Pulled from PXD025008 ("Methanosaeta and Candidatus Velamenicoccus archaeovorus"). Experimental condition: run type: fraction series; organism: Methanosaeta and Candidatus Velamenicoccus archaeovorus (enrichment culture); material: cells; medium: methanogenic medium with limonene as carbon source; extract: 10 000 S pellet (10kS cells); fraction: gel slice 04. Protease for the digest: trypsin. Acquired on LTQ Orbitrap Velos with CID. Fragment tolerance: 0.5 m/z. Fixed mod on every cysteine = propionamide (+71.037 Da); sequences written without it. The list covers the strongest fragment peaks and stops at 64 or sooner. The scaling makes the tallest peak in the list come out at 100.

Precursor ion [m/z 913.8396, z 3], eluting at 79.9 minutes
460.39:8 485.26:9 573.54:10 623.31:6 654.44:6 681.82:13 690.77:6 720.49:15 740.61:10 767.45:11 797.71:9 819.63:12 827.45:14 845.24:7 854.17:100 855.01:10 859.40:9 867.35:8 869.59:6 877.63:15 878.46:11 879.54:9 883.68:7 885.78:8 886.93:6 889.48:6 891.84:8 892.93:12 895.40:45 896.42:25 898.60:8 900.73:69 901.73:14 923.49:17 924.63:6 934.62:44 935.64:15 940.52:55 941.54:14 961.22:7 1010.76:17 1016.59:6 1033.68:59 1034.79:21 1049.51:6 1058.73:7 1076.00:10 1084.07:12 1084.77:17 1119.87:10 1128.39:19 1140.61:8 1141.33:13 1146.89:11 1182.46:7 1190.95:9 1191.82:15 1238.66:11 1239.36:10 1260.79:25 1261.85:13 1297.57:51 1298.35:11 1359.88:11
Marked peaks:
460.39 → y4
573.54 → y5
720.49 → y6
819.63 → y7
934.62 → y8
1033.68 → y9
1146.89 → y10
1260.79 → y11
1359.88 → y12
900.73 → y16++
1128.39 → y20++
485.26 → b4
827.45 → b7
940.52 → b8
690.77 → b12++
740.61 → b13++
797.71 → b14++
854.17 → b15++
961.22 → b17++
1010.76 → b18++
1084.07 → b19++
1140.61 → b20++
1297.57 → b23++
1016.59 → y9-NH3
923.49 → b8-NH3
1238.66 → b22-H2O++
924.63 → b8-NH3 isotope
935.64 → y8 isotope
941.54 → b8 isotope
1034.79 → y9 isotope
1261.85 → y11 isotope
Likeliest peptide: LQNEPMNIPETLVNLVDVFITLVK [firm, 99%]
Calculated monoisotopic mass: 2738.4928 Da
Error: +1.5 ppm
Share of listed intensity explained: 65%
Bonds covered: 13 of 23
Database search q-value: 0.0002
Observed mass: 2738.497 Da
Order not fixed by the main ion series: L1-E4, P5-N7, P9-L12, T21-V23